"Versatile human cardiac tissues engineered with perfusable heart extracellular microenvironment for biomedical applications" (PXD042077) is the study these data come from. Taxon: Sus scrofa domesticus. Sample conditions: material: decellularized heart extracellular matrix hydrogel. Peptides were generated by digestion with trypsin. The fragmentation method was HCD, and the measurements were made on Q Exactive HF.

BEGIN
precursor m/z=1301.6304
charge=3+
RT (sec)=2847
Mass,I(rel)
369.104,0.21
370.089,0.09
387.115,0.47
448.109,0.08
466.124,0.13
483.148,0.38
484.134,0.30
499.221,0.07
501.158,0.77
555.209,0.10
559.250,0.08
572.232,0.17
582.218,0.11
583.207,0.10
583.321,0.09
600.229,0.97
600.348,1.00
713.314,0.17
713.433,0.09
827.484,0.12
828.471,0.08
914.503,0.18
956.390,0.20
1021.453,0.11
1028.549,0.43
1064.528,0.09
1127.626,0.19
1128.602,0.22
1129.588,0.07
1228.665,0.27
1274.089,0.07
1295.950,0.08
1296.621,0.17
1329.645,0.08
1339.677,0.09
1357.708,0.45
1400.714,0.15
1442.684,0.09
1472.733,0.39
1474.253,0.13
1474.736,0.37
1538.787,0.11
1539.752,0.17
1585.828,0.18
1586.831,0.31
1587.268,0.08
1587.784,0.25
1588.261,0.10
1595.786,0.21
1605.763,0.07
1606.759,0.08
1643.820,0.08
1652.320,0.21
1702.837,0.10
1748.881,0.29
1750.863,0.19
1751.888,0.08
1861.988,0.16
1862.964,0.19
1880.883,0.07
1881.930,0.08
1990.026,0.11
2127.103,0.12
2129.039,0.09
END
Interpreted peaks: 600.35 (y5) | 713.43 (y6 +I) | 827.48 (y7 +N) | 914.50 (y8 +S) | 1028.55 (y9 +N) | 1127.63 (y10 +V) | 1228.67 (y11 +T) | 1357.71 (y12 +E) | 1472.73 (y13 +D) | 1585.83 (y14 +I) | 1748.88 (y15 +Y) | 1861.99 (y16 +L) | 1990.03 (y17 +Q) | 2127.10 (y18 +H) | 1400.71 (y24++) | 1474.25 (y25++ +F) | 1538.79 (y26++ +E) | 1595.79 (y27++ +N) | 1652.32 (y28++ +I) | 387.12 (b3 +[Formyl]-DNE) | 501.16 (b4 +N) | 600.23 (b5 +V) | 713.31 (b6 +I) | 956.39 (b8 +NE) | 1021.45 (b17++) | 583.32 (y5-NH3) | 1339.68 (y12-H2O) | 1587.27 (y27-NH3++) | 1643.82 (y28-NH3++) | 369.10 (b3-H2O) | 370.09 (b3-NH3) | 483.15 (b4-H2O) | 484.13 (b4-NH3) | 582.22 (b5-H2O) | 583.21 (b5-NH3) | 572.23 (a5) | 1295.95 (precursor-NH3+++) | 1586.83 (y14 isotope)
Leading candidate: [Formyl]-DNENVINEFSSELEKHQLYIDETVNSNIPTNLR
Probability correct: 60%
Also possible: something unlisted - 40%
Observed mass: 3901.869 Da